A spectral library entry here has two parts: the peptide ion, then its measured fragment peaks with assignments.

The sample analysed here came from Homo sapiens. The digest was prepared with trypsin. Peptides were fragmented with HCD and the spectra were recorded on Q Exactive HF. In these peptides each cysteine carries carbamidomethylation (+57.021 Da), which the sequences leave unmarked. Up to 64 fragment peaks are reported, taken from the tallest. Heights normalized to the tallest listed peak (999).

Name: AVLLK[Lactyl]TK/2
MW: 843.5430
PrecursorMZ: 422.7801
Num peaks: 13
215.290 265
215.309 328
231.055 561
248.162 291 y(2)
333.643 228
427.294 381 int. LLK[Lactyl]
448.277 999 y(3)
561.361 425 y(4)
584.523 326
635.333 250
674.442 756 y(5)
713.514 256
842.107 240
Reliability: 0.90